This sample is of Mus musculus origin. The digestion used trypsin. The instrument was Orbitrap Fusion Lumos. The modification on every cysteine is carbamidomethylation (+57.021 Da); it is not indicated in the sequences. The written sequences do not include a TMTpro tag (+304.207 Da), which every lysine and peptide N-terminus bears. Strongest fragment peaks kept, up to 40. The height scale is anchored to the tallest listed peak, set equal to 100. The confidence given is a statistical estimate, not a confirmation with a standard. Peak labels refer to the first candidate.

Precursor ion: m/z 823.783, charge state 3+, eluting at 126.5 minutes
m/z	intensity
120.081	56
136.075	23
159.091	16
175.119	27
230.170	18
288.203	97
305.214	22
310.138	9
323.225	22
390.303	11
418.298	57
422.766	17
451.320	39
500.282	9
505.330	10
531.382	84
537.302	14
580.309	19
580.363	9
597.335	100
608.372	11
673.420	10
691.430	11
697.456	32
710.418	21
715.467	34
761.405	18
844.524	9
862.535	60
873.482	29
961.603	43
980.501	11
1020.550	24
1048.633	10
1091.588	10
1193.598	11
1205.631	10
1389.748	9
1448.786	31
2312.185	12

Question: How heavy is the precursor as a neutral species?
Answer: 2468.327 Da, where the mass equals 3 times (m/z − 1.00728).

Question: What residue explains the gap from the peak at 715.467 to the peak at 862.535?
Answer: A difference of 147.068 is observed; it matches phenylalanine (F), residue mass 147.068.

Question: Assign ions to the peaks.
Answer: y1 at 175.119; y2 at 288.203; y4 at 500.282; y5 at 597.335; y6 at 710.418; y7 at 873.482; y8 at 1020.550; y9 at 1091.588; y10 at 1205.631; b1 at 418.298; b2 at 531.382; b4 at 715.467; b5 at 862.535; b6 at 961.603; b7 at 1048.633; y5-NH3 at 580.309; b4-H2O at 697.456; b5-H2O at 844.524; a1 at 390.303; internal-PPD at 310.138; imm F at 120.081; imm Y at 136.075; cleaved tag at 305.214

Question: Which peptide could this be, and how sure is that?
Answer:
- LLPSFVSSENAFYLPPDLR, probability 99%

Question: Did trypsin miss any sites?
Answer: It has none.